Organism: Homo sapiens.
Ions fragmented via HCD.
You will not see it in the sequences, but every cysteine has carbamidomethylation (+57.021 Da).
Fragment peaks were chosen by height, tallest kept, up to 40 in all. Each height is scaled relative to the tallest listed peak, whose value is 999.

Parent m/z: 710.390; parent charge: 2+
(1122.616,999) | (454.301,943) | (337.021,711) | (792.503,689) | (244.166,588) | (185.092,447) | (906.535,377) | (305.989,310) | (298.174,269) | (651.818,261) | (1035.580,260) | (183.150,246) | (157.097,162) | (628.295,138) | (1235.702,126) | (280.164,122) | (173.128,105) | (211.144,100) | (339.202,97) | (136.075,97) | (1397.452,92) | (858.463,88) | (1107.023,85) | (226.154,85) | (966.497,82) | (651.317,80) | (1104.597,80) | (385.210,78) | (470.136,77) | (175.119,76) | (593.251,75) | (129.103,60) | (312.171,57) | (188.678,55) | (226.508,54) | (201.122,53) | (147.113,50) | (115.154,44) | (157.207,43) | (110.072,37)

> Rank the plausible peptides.
#1 SPISENPLQPLPK (good, 90%)

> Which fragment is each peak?
y(1)-H2O: 129.103
y(1): 147.113
a(2): 157.097
int. IS-CO: 173.128
int. PI-CO: 183.150
b(2): 185.092
int. IS: 201.122
int. PI: 211.144
y(2)-H2O: 226.154
y(2): 244.166
b(3)-H2O: 280.164
b(3): 298.174
int. PLQ: 339.202
b(4): 385.210
y(4): 454.301
b(6): 628.295
y(7): 792.503
y(8): 906.535
b(9): 966.497
y(9): 1035.580
y(10)-H2O: 1104.597
y(10): 1122.616
y(11): 1235.702

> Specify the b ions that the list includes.
b2, b3, b4, b6 and b9.

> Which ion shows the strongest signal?
The ion y(10) accounts for m/z 1122.616: the last 10 residues (SENPLQPLPK), charge 1+.